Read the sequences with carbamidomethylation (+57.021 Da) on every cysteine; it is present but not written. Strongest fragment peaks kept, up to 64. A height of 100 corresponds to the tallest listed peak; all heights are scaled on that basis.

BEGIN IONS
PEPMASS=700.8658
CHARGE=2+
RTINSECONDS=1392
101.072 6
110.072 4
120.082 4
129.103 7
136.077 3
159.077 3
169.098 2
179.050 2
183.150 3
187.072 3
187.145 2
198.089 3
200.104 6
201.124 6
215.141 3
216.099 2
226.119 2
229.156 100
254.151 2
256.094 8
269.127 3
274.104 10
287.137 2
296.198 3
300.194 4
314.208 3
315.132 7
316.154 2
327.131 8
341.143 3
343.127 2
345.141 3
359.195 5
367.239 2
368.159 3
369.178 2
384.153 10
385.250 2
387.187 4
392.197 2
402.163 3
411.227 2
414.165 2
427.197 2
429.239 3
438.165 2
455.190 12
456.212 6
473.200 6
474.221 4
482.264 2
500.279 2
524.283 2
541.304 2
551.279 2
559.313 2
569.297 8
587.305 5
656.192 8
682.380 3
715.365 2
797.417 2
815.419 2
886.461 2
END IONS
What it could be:
1) ASDISLLDAQSAPL - 0.99
Backbone bonds with an ion: 9 of 13
Protein: Beta-lactoglobulin (LGB, P02754)
Species: Bos taurus
Specificity: one end was not made by the enzyme
Marked peaks: 229.156 -> y2 | 300.194 -> y3 | 159.077 -> b2 | 274.104 -> b3 | 387.187 -> b4 | 474.221 -> b5 | 587.305 -> b6 | 815.419 -> b8 | 886.461 -> b9 | 256.094 -> b3-H2O | 369.178 -> b4-H2O | 456.212 -> b5-H2O | 569.297 -> b6-H2O | 682.380 -> b7-H2O | 359.195 -> a4 | 559.313 -> a6 | 169.098 -> int. AP | 187.072 -> int. DA | 198.089 -> int. QS-H2O | 200.104 -> int. AQ | 201.124 -> int. IS | 216.099 -> int. QS | 269.127 -> int. AQS-H2O | 287.137 -> int. AQS | 296.198 -> int. ISL-H2O | 314.208 -> int. ISL | 315.132 -> int. DAQ | 316.154 -> int. SDI | 402.163 -> int. DAQS | 429.239 -> int. DISL | 101.072 -> immonium Q

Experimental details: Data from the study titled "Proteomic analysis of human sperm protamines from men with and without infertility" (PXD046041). Sample: Homo sapiens. Experimental condition: material: sperm; extract: acid-extracted protamines, gel bands of protamine 1 and 2. Digest: chymotrypsin. Run on Orbitrap Fusion Lumos.